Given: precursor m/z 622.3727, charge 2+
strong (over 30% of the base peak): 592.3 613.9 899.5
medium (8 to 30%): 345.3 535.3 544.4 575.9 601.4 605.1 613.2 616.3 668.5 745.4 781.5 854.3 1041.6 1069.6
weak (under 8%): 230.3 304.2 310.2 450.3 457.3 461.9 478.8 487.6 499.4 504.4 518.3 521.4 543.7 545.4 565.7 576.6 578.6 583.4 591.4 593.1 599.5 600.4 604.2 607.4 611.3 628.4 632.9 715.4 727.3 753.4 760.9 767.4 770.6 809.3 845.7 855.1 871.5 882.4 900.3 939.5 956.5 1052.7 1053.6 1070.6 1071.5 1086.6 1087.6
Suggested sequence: (tmt)-LREAAEGLR, probability 99%
Error: +4.9 ppm; Share of listed intensity explained: 35%; Bonds covered: 6 of 8; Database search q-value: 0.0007; Order not fixed by the main ion series: L1-R2
Peak identities: 345.3 is y3; 616.3 is y6; 745.4 is y7; 499.4 is b2; 628.4 is b3; 770.6 is b5; 899.5 is b6; 956.5 is b7; 1069.6 is b8; 535.3 is b8++; 457.3 is y4-NH3; 753.4 is b5-NH3; 882.4 is b6-NH3; 939.5 is b7-NH3; 1052.7 is b8-NH3; 600.4 is a3; 871.5 is a6; 1041.6 is a8; 613.2 is parent-H2O++; 900.3 is b6 M+1; 1053.6 is b8-NH3 M+1; 1070.6 is b8 M+1

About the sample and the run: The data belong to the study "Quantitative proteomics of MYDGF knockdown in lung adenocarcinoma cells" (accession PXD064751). The biological material was derived from Homo sapiens. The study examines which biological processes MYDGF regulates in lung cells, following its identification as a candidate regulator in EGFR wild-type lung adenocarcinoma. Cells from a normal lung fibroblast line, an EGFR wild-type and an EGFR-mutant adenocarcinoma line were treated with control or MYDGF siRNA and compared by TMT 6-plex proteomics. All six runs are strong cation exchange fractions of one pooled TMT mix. Proteins were subjected to digestion with trypsin. Note that the data were acquired on Orbitrap Fusion Lumos with CID fragmentation. Fragment masses are of low resolution, good to about 0.5 m/z.